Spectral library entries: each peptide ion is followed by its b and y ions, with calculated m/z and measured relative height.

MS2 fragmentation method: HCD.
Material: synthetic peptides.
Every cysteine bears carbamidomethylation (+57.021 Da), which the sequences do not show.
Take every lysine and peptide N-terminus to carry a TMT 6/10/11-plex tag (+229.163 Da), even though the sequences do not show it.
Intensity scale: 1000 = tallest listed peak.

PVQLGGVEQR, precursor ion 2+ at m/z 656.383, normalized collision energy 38
175.119 940 <y1>
303.178 1000 <y2>
426.291 420 <b2>
554.350 650 <b3>
645.331 350 <y6>
667.434 230 <b4>
724.456 150 <b5>
781.477 480 <b6>
880.545 330 <b7>
886.474 270 <y8>
985.543 130 <y9>
1009.588 370 <b8>
1137.646 140 <b9>

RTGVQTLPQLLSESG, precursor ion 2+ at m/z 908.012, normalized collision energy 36
163.071 90 <y2>
292.114 10 <y3>
379.146 30 <y4>
493.303 330 <b7++>
541.830 150 <b8++>
544.340 10 <b3>
605.859 1000 <b9++>
643.409 30 <b4>
662.401 460 <b10++>
718.943 150 <b11++>
762.459 70 <b12++>
771.467 50 <b5>
826.980 40 <b13++>
830.425 40 <y8>
870.496 10 <b14++>
872.515 120 <b6>
985.599 300 <b7>
1210.711 110 <b9>
1323.795 50 <b10>
1436.879 20 <b11>

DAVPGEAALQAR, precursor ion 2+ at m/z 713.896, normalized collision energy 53
175.119 230 <y1>
246.156 60 <y2>
345.197 1000 <b1>
374.215 30 <y3>
416.234 560 <b2>
487.299 170 <y4>
515.303 360 <b3>
558.336 20 <y5>
612.355 10 <b4>
629.373 40 <y6>
669.377 50 <b5>
798.419 70 <b6>
815.437 10 <y8>
869.457 20 <b7>
912.490 30 <y9>
1082.595 10 <y11>

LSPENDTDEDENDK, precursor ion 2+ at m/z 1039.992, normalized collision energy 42
343.254 920 <b1>
376.276 1000 <y1>
430.286 720 <b2>
491.303 170 <y2>
527.339 10 <b3>
605.346 170 <y3>
656.382 110 <b4>
734.388 210 <y4>
770.425 50 <b5>
849.415 80 <y5>
885.452 130 <b6>
978.458 80 <y6>
986.499 20 <b7>
1093.485 20 <y7>
1101.526 60 <b8>
1194.532 40 <y8>
1309.559 10 <y9>
1345.596 30 <b10>

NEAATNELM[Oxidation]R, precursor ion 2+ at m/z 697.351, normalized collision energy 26
175.119 750 <y1>
344.213 450 <b1>
435.238 590 <y3>
473.256 920 <b2>
544.293 310 <b3>
615.330 320 <b4>
678.324 80 <y5>
716.378 280 <b5>
779.372 170 <y6>
830.421 240 <b6>
850.409 250 <y7>
921.446 610 <y8>
959.463 1000 <b7>
1050.488 220 <y9>
1072.547 480 <b8>
1219.583 350 <b9>

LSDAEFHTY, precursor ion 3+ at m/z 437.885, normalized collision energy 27
182.081 120 <y1>
283.129 100 <y2>
284.132 30 <y4++>
384.172 30 <y6++>
420.188 240 <y3>
430.286 170 <b2>
545.313 1000 <b3>
565.788 40 <b8++>
567.256 250 <y4>
616.350 260 <b4>
696.299 380 <y5>
745.393 60 <b5>
767.336 100 <y6>
882.363 50 <y7>
892.461 70 <b6>

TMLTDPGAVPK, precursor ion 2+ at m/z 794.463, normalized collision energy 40
331.218 290 <b1>
376.276 140 <y1>
462.258 310 <b2>
473.328 1000 <y2>
572.397 50 <y3>
575.342 170 <b3>
643.434 20 <y4>
676.390 90 <b4>
700.456 20 <y5>
791.417 420 <b5>
797.508 130 <y6>
945.491 50 <b7>
1016.528 50 <b8>
1115.597 10 <b9>

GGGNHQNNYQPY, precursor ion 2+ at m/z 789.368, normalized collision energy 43
182.081 110 <y1>
279.134 370 <y2>
287.192 40 <b1>
344.213 50 <b2>
390.701 480 <b6++>
401.235 100 <b3>
447.723 360 <b7++>
504.744 330 <b8++>
515.278 1000 <b4>
586.276 100 <b9++>
652.336 550 <b5>
780.395 130 <b6>
894.438 70 <b7>
1008.481 70 <b8>

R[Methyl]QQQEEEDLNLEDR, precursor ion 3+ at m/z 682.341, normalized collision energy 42
175.119 670 <y1>
200.647 50 <b1++>
264.676 40 <b2++>
290.146 360 <y2>
328.706 70 <b3++>
392.735 100 <b4++>
400.287 30 <b1>
419.188 100 <y3>
457.256 180 <b5++>
521.778 160 <b6++>
528.346 30 <b2>
532.273 140 <y4>
586.299 160 <b7++>
643.812 1000 <b8++>
646.315 210 <y5>
656.404 50 <b3>
700.354 120 <b9++>
757.376 160 <b10++>
759.400 330 <y6>
784.463 30 <b4>
813.918 10 <b11++>
874.427 150 <y7>
913.505 30 <b5>
935.953 40 <b13++>
1003.469 90 <y8>
1042.548 30 <b6>
1132.512 100 <y9>
1261.554 40 <y10>
1286.617 70 <b8>
1389.613 10 <y11>
1513.744 10 <b10>